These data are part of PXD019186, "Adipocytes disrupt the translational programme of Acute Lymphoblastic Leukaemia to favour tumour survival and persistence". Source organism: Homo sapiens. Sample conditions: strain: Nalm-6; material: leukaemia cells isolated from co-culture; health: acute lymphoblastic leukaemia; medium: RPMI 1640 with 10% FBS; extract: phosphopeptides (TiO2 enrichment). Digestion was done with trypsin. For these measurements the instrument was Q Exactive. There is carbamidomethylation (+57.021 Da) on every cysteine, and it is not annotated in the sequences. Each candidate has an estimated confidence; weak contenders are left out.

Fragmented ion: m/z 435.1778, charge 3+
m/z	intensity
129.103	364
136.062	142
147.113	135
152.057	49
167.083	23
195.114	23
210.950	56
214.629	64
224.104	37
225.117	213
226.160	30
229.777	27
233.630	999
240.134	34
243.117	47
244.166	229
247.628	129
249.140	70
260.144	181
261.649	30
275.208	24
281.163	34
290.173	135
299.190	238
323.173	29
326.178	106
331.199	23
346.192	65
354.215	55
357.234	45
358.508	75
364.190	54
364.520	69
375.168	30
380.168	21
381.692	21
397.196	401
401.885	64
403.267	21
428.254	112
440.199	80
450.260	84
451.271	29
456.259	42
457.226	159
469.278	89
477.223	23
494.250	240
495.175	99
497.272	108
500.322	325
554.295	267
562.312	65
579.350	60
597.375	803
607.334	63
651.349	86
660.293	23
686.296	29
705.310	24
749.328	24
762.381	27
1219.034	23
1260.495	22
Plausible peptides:
* KMS(ph)QPGS(ph)PSPK (high)
Elemental formula: C48H84N14O22P2S
Calculated mass: 1302.5081 Da
Precursor mass error: +2.7 ppm
Share of listed intensity explained: 27%
Cleavages seen: 6 of 10
Protein match: Chromodomain-helicase-DNA-binding protein 4 (CHD4, Q14839)
Residues: 1529-1539
Species: Homo sapiens
Order taken from the database: K1-M2, S3-Q4, P5-S7
Fragment assignments: 147.11: y1, 244.17: y2, 331.20: y3, 428.25: y4, 214.63: y4++, 749.33: y7, 375.17: y7++, 260.14: b2, 129.10: y1-H2O, 497.27: y5-H3PO4, 249.14: y5-H3PO4++, 554.30: y6-H3PO4, 651.35: y7-H3PO4, 326.18: y7-H3PO4++, 243.12: b2-NH3, 457.23: b4-H3PO4